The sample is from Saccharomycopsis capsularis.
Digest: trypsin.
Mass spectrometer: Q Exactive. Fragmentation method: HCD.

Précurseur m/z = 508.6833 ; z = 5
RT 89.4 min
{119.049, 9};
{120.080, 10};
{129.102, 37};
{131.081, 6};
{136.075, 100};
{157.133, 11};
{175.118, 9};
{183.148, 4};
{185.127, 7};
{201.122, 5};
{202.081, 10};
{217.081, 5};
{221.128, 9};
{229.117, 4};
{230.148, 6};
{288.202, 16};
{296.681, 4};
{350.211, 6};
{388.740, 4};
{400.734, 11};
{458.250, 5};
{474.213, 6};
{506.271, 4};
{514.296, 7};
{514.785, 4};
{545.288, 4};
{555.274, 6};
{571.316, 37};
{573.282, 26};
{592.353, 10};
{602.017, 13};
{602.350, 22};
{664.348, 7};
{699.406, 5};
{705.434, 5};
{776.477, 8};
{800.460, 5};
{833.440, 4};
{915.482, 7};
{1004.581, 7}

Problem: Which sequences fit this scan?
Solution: KSEEVYPGRPLAIALDTKGPEIR (prob. 99%)

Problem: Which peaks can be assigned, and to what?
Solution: y(1)+ +R at 175.118; y(2)+ +I at 288.202; y(4)+ +PE at 514.296; y(5)+ +G at 571.316; y(6)+ +K at 699.406; y(6)++ at 350.211; y(7)+ +T at 800.460; y(7)++ at 400.734; y(8)+ +D at 915.482; y(8)++ at 458.250; y(9)++ +L at 514.785; y(17)+++ at 602.017; b(4)+ at 474.213; b(5)+ +V at 573.282; b(12)++ at 664.348; y(9)-NH3++ at 506.271; b(5)-H2O+ at 555.274; a(5)+ at 545.288; LA-CO internal at 157.133; LA internal at 185.127; EV-CO internal at 201.122; SE internal at 217.081; EV internal at 229.117; TK internal at 230.148; PGRPLA internal at 592.353; immonium Y at 136.075; y(17)+++ isotope at 602.350

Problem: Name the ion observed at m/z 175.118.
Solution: That peak, m/z 175.118, is y(1)+: the last residue (R), charge 1+.

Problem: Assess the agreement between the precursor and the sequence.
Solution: The theoretical value, m/z 508.6834, yields a relative error of -0.2 ppm.